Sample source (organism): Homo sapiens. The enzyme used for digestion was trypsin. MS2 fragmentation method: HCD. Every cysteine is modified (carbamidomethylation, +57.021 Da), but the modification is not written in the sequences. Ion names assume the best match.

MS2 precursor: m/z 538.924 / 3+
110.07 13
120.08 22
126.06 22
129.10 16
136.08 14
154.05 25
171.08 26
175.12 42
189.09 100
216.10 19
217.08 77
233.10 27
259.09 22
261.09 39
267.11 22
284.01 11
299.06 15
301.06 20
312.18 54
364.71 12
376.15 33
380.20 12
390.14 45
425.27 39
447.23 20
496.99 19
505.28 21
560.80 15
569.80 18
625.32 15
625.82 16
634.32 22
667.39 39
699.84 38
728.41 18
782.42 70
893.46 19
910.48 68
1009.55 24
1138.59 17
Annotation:
a2: 189.09
b2: 217.08
y6: 782.42
y7: 910.48
y2: 312.18
internal Q(deam)ME: 390.14
y1: 175.12
y3: 425.27
internal Q(deam)M: 261.09
y5: 667.39
y11++: 699.84
internal Q(deam)M-CO: 233.10
y8: 1009.55
internal EE: 259.09
y10++: 634.32
y8++: 505.28
y7-NH3++: 447.23
y7-NH3: 893.46
y9++: 569.80
y9: 1138.59
y10-H2O++ M+1: 625.82
y10-H2O++: 625.32
y9-H2O++: 560.80
imm H: 110.07
Proposed peptide: SQ(deam)MEEVQDELIHR (confidence 99%)
Mods: deamidation on Q2
Calculated monoisotopic mass: 1613.7355 Da
Intensity explained: 74%
Species: Homo sapiens